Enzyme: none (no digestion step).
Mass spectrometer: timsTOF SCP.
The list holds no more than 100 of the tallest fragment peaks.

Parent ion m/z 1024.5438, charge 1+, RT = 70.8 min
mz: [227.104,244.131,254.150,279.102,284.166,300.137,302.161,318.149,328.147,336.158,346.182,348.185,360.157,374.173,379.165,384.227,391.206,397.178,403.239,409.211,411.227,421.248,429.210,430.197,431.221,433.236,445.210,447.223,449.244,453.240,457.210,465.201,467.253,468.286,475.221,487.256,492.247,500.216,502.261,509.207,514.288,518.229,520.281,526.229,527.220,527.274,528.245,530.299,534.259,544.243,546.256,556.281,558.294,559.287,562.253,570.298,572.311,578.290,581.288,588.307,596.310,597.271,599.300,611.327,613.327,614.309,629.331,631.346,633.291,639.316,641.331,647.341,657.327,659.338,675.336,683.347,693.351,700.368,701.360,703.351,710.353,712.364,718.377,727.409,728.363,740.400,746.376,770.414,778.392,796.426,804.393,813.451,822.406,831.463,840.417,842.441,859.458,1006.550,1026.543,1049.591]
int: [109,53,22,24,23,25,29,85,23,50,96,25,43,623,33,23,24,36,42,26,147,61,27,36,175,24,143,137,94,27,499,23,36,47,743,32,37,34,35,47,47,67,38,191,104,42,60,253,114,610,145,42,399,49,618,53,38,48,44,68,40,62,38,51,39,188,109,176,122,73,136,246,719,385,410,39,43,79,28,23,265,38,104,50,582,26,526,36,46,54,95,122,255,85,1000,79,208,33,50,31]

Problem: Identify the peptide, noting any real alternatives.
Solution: ALPEFTSIF
Confidence: firm
Next best: none

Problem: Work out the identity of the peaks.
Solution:
  467.253 y(4)
  840.417 y(7) +PEF
  411.227 b(4)
  558.294 b(5) +F
  659.338 b(6) +T
  746.376 b(7) +S
  859.458 b(8) +I
  449.244 y(4)-H2O
  596.310 y(5)-H2O
  822.406 y(7)-H2O
  641.331 b(6)-H2O
  728.363 b(7)-H2O
  530.299 a(5)
  631.346 a(6)
  718.377 a(7)
  831.463 a(8)
  318.149 int(FTS-H2O)
  336.158 int(FTS)
  374.173 int(PEF)
  465.201 int(EFTS)
  475.221 int(PEFT)
  487.256 int(LPEF)
  562.253 int(PEFTS)
  675.336 int(PEFTSI)